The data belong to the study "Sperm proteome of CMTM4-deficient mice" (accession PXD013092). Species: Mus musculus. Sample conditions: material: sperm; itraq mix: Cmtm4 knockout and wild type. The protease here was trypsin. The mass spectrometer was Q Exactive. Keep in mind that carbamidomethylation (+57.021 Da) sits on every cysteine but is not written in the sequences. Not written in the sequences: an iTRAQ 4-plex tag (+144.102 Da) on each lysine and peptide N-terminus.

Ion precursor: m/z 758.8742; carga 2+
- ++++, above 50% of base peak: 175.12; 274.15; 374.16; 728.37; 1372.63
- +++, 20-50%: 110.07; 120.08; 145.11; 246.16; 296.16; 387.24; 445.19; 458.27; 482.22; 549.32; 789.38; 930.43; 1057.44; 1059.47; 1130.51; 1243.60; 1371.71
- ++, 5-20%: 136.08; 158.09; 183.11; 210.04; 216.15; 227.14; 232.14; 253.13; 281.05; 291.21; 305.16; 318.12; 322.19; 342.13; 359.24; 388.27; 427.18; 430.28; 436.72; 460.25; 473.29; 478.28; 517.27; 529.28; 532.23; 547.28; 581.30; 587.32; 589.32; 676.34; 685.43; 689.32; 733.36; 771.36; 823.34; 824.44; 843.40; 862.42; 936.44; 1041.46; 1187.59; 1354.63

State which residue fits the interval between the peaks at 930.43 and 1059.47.
Gap: 129.04 | Match: glutamate (E) | Residue mass: 129.04

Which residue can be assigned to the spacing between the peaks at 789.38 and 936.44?
The residue mass of phenylalanine (F) is 147.07, which matches the gap of 147.06.

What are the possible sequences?
* ELAESDFASTFR, probability 99%

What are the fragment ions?
imm(F) (120.08); tag ion (145.11); y1-NH3+ (158.09); y1+ (175.12); a1+ (246.16); b1+ (274.15); y2-NH3+ (305.16); y2+ (322.19); a2+ (359.24); b2+ (387.24); a3+ (430.28); b3+ (458.27); y5+ (581.30); b4+ (587.32); y6+ (728.37); b6-H2O+ (771.36); b6+ (789.38); y7+ (843.40); y8+ (930.43); b7+ (936.44); y9-H2O+ (1041.46); y9+ (1059.47); y10+ (1130.51); y11+ (1243.60)

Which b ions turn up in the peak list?
b1, b2, b3, b4, b6 and b7.

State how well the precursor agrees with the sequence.
+0.7 ppm, based on a calculated m/z of 758.8736.

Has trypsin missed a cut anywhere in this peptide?
No missed cleavages.